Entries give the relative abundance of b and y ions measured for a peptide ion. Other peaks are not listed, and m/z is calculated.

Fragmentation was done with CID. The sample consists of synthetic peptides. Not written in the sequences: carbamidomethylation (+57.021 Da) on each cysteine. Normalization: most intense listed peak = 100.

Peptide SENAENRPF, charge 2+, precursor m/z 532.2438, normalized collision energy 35
166.086	1	y1
217.082	39	b2
263.139	97	y2
267.145	1	y4++
331.125	15	b3
367.185	4	y6++
401.178	5	b7++
402.162	39	b4
419.240	33	y3
424.206	66	y7++
449.704	18	b8++
488.728	4	y8++
645.247	10	b6
662.326	100	y5
733.363	51	y6
801.349	94	b7
847.406	96	y7
898.401	1	b8
976.448	1	y8

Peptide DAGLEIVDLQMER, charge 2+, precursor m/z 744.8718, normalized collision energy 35
244.093	8	b3
304.162	7	y2
357.177	10	b4
396.189	1	y6++
435.202	27	y3
486.219	25	b5
502.266	1	y8++
563.261	37	y4
566.787	1	y9++
599.304	44	b6
623.329	5	y10++
651.840	9	y11++
676.345	21	y5
687.358	3	y12++
698.372	41	b7
791.372	80	y6
813.399	13	b8
890.440	100	y7
926.483	29	b9
1003.524	61	y8
1054.542	20	b10
1132.567	51	y9
1185.582	10	b11
1245.651	1	y10
1302.672	1	y11
1314.625	7	b12

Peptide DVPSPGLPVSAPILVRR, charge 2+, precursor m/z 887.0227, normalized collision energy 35
312.155	1	b3
331.220	2	y2
399.187	1	b4
430.288	2	y3
456.293	2	y8++
543.373	3	y4
553.262	1	b6
554.353	22	y10++
610.896	7	y11++
639.406	6	y12++
656.457	2	y5
666.346	6	b7
687.933	69	y13++
731.449	39	y14++
753.509	18	y6
763.398	3	b8
779.975	100	y15++
799.967	7	b16++
824.547	9	y7
829.509	24	y16++
862.467	2	b9
911.578	9	y8
949.499	3	b10
1010.647	4	y9
1020.536	3	b11
1107.700	46	y10
1117.589	1	b12
1220.784	3	y11
1230.673	2	b13
1277.805	2	y12
1343.757	1	b14
1374.858	7	y13
1442.825	1	b15
1461.890	3	y14
1558.943	1	y15
1598.927	10	b16

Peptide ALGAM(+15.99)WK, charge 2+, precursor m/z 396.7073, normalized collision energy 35
147.113	1	y1
185.128	39	b2
242.150	2	b3
276.136	1	y4++
304.647	2	y5++
313.187	1	b4
333.192	4	y2
361.189	10	y6++
460.222	1	b5
480.228	3	y3
551.265	3	y4
608.286	100	y5
646.302	1	b6
721.370	1	y6

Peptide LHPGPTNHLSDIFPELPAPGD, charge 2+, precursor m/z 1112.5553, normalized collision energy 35
348.203	1	b3
359.156	1	y4
405.224	1	b4
456.209	23	y5
502.277	1	b5
527.775	1	b10++
569.293	7	y6
585.289	1	b11++
603.325	1	b6
641.831	1	b12++
698.336	1	y7
715.365	2	b13++
717.368	2	b7
754.375	1	y14++
763.891	1	b14++
795.388	47	y8
811.396	1	y15++
828.412	6	b15++
854.427	2	b8
861.920	1	y16++
884.954	26	b16++
910.447	1	y17++
933.481	8	b17++
942.457	22	y9
967.511	5	b9
968.999	72	b18++
987.484	41	y19++
1017.526	2	b19++
1046.036	6	b20++
1054.543	1	b10
1055.541	5	y10
1056.013	5	y20++
1169.570	10	b11
1170.568	2	y11
1257.600	2	y12
1282.654	28	b12
1370.684	1	y13
1429.722	100	b13
1507.743	1	y14
1526.775	2	b14
1621.786	1	y15
1655.818	15	b15
1722.833	1	y16
1768.902	80	b16
1819.886	1	y17
1865.954	1	b17
1876.908	1	y18
1936.992	7	b18
1973.960	16	y19

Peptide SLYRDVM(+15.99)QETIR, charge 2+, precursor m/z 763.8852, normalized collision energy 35
288.203	10	y2
364.187	4	b3
389.251	69	y3
397.197	5	y6++
441.213	3	b7++
504.245	8	y8++
505.242	4	b8++
518.293	23	y4
520.288	31	b4
569.763	5	b9++
582.296	4	y9++
620.287	11	b10++
635.315	100	b5
646.352	37	y5
663.827	9	y10++
720.369	22	y11++
734.383	73	b6
793.387	17	y6
881.419	18	b7
892.456	57	y7
1007.483	37	y8
1009.477	15	b8
1138.520	57	b9
1163.584	1	y9
1239.567	14	b10
1326.647	1	y10
1352.651	35	b11

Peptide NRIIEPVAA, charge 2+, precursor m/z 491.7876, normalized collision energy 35
161.092	7	y2
249.163	1	b4++
260.160	1	y3
271.151	1	b2
313.685	1	b5++
357.213	19	y4
362.211	2	b6++
384.235	2	b3
411.745	9	b7++
434.766	1	y8++
447.264	100	b8++
486.256	1	y5
497.319	6	b4
599.340	1	y6
626.362	20	b5
712.424	1	y7
723.415	1	b6
822.483	29	b7
868.525	1	y8
893.520	1	b8

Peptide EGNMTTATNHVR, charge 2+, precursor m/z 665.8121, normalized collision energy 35
274.187	15	y2
301.114	27	b3
399.714	3	y7++
411.246	24	y3
432.155	7	b4
450.238	5	y8++
525.289	23	y4
529.222	6	b10++
533.202	7	b5
572.780	100	y10++
601.291	37	y11++
626.337	52	y5
634.250	39	b6
697.374	54	y6
705.287	3	b7
798.422	85	y7
806.335	2	b8
899.469	72	y8
920.378	1	b9
1030.510	8	y9
1057.437	16	b10
1144.553	4	y10
1156.505	23	b11

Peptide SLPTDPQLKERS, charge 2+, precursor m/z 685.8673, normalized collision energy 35
201.123	1	b2
262.151	1	y2
298.176	1	b3
380.719	1	y6++
391.194	1	y3
399.224	1	b4
429.246	8	y7++
486.759	2	y8++
514.251	2	b5
519.289	2	y4
537.283	1	y9++
555.295	1	b10++
585.809	100	y10++
611.304	1	b6
632.373	2	y5
633.346	4	b11++
642.351	3	y11++
739.362	1	b7
760.431	1	y6
852.446	1	b8
857.484	26	y7
972.511	2	y8
980.541	1	b9
1073.559	1	y9
1109.584	1	b10
1170.611	5	y10
1283.695	1	y11

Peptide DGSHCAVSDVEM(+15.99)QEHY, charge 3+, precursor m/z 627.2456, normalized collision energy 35
182.081	5	y1
199.077	2	b4++
224.595	1	y3++
260.088	1	b3
279.092	5	b5++
314.611	3	b6++
319.140	17	y2
362.142	9	y5++
364.145	8	b7++
397.147	4	b4
407.661	7	b8++
426.663	12	y6++
448.183	17	y3
465.175	53	b9++
476.197	16	y7++
514.709	49	b10++
533.711	17	y8++
557.177	21	b5
576.241	31	y4
577.227	70	y9++
579.230	33	b11++
626.761	1	y10++
628.214	1	b6
652.748	36	b12++
662.280	8	y11++
716.777	27	b13++
723.277	53	y5
727.283	48	b7
742.295	7	y12++
781.298	56	b14++
814.315	26	b8
849.828	34	b15++
852.319	100	y6
854.341	17	y14++
882.851	6	y15++
929.342	45	b9
951.388	8	y7
1028.410	18	b10
1066.415	5	y8
1153.447	7	y9
1157.453	4	b11
1252.515	1	y10
1304.488	1	b12
1561.589	1	b14

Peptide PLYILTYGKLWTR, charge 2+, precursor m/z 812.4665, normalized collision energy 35
276.167	2	y2
374.207	41	b3
462.246	14	y3
462.259	14	y7++
487.292	29	b4
525.305	5	b9++
569.324	5	y9++
575.330	23	y4
600.376	20	b5
674.887	4	b11++
701.423	12	b6
703.425	13	y5
707.398	71	y11++
725.411	4	b12++
760.446	62	y6
763.940	17	y12++
864.487	4	b7
921.508	3	b8
923.510	45	y7
1024.557	100	y8
1049.603	11	b9
1137.641	79	y9
1162.687	14	b10
1250.726	31	y10
1348.766	7	b11
1413.789	13	y11
1449.814	6	b12
1526.873	1	y12

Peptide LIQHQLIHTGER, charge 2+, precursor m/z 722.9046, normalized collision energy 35
227.175	4	b2
304.162	3	y2
355.234	12	b3
361.183	16	y3
367.221	3	b6++
413.233	3	y7++
462.231	55	y4
477.262	4	y8++
492.293	16	b4
542.817	9	b9++
545.791	68	y9++
571.327	1	b10++
599.290	100	y5
609.821	31	y10++
620.352	41	b5
666.363	36	y11++
712.374	58	y6
733.436	32	b6
825.458	63	y7
846.520	58	b7
953.516	61	y8
983.578	25	b8
1084.626	8	b9
1090.575	58	y9
1141.648	5	b10
1218.634	13	y10
1270.690	19	b11